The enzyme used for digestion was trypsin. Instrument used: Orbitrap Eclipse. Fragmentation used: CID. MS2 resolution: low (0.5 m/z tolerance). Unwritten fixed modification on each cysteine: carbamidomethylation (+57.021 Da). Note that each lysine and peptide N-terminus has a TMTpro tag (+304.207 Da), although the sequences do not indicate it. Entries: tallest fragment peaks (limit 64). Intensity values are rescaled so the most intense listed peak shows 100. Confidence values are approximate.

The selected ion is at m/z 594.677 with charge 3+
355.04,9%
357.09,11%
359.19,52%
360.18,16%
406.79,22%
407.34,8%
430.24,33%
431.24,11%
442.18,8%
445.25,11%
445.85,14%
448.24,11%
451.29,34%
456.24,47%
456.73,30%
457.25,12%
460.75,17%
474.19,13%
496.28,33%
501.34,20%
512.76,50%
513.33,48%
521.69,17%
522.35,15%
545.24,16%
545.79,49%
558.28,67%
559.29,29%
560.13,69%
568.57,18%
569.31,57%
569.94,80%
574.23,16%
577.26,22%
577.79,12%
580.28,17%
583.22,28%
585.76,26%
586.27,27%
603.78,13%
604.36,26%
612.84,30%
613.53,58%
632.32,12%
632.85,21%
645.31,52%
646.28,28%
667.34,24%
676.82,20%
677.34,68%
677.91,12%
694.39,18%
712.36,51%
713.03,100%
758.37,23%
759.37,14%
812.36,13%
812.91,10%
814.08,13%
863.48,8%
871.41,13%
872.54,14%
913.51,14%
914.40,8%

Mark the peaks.
359.19 (y3 +PSR); 430.24 (y4 +A); 501.34 (y5 +A); 558.28 (y6 +G); 645.31 (y7 +S); 758.37 (y8 +L); 871.41 (y9 +I); 442.18 (b1 +H); 513.33 (b2 +A); 812.36 (b5 +EGL); 406.79 (b5++); 456.24 (b6++ +V); 512.76 (b7++ +I); 569.31 (b8++ +L); 612.84 (b9++ +S); 677.34 (b11++ +GA); 712.36 (b12++ +A); 360.18 (y3 M+1); 431.24 (y4 M+1); 559.29 (y6 M+1); 646.28 (y7 M+1); 759.37 (y8 M+1)

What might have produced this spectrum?
HAEGLVILSGAAPSR 0.99

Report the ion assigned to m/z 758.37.
Identity of m/z 758.37: y8 - the last 8 residues (LSGAAPSR), charge 1+.

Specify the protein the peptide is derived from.
histidine kinase (KY5_1134c, A0A291Q3G5), residues 467 to 481 (not unique: other genes encoding it, 1).

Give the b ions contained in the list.
b1, b2, b5, b6, b7, b8, b9, b11 and b12.